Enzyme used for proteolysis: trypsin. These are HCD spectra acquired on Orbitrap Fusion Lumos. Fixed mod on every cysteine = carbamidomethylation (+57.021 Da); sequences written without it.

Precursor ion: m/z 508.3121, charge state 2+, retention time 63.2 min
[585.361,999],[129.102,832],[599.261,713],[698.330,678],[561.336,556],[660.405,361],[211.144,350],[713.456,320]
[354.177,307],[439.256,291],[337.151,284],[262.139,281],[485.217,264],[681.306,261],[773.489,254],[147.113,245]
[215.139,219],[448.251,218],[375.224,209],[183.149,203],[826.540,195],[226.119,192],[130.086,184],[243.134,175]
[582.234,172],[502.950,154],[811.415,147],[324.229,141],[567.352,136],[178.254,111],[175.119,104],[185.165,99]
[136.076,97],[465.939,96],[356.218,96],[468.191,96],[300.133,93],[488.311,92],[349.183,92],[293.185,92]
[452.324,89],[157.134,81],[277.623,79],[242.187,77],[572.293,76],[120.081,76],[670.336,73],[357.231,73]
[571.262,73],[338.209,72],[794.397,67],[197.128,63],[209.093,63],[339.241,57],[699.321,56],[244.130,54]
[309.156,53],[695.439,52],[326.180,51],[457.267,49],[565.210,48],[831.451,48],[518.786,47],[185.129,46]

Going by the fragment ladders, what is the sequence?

The 2+ precursor at m/z 508.3121 corresponds to a neutral mass of 1014.610 Da.

The y ladder begins at 19.018 (water plus a proton) and is read from the C-terminus:
y1 175.119: +156.101 = R
y3 349.183: +174.064 = tentatively S + S
y4 448.251: +99.068 = V
y5 561.336: +113.085 = L/I
y6 660.405: +99.069 = V
y7 773.489: +113.084 = L/I
Between the last y ion and the whole peptide (MH+): 242.13 = possibly E + L/I, or K + N (order not shown)

b series (read from the N-terminus; start 1.007, a proton):
b2 243.134: +242.127 = possibly E + L/I, or K + N (order not shown)
b3 356.218: +113.084 = L/I

What the steps support is [242.127]LVLV[174.064]R; they leave the rest open. Any L could be I.

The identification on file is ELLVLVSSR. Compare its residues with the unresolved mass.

242.127: EL, 242.127 by calculation
174.064: SS, 174.064 by calculation
The peptide's calculated mass is 1014.607 Da.

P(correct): 99%
Annotation:
175.119 → y1
215.139 → a2
243.134 → b2
338.209 → b3-18
349.183 → y3
356.218 → b3
448.251 → y4
561.336 → y5
660.405 → y6
773.489 → y7